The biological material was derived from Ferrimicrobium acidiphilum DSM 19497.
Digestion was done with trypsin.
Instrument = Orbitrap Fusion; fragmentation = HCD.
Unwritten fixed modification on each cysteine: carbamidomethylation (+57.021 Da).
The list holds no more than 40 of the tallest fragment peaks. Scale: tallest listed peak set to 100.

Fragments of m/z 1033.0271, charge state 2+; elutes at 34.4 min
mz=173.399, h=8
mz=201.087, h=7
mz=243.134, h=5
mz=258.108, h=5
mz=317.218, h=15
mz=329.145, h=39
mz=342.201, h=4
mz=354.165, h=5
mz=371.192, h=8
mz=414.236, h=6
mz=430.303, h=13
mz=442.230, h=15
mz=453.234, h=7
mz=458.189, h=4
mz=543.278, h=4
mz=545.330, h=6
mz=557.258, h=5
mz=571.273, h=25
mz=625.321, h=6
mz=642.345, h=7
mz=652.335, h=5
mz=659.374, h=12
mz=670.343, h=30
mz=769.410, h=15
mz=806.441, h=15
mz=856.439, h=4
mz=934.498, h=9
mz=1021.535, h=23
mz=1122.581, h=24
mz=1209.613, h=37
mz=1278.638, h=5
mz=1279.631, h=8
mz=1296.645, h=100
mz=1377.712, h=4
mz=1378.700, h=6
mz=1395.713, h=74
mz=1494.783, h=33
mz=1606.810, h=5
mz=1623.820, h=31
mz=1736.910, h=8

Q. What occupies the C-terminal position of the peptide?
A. K = lysine.

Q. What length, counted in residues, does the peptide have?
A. It has 19 residues.

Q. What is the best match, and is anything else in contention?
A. AEQIEVVSSTSQFNDIGIK, probability 0.99

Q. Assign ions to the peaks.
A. 201.087 [b2]; 243.134 [int. IE]; 258.108 [int. EQ]; 317.218 [y3]; 329.145 [b3]; 342.201 [int. IEV]; 371.192 [int. EQI]; 414.236 [a4]; 430.303 [y4]; 442.230 [b4]; 543.278 [a5]; 545.330 [y5]; 571.273 [b5]; 642.345 [y6-NH3]; 652.335 [b6-H2O]; 659.374 [y6]; 670.343 [b6]; 769.410 [b7]; 806.441 [y7]; 856.439 [b8]; 934.498 [y8]; 1021.535 [y9]; 1122.581 [y10]; 1209.613 [y11]; 1278.638 [y12-H2O]; 1279.631 [y12-H2O iso1]; 1296.645 [y12]; 1377.712 [y13-H2O]; 1395.713 [y13]; 1494.783 [y14]; 1606.810 [y15-NH3]; 1623.820 [y15]; 1736.910 [y16]

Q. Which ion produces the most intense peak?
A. Ion: y12. m/z: 1296.645. Corresponds to the last 12 residues (SSTSQFNDIGIK), charge 1+.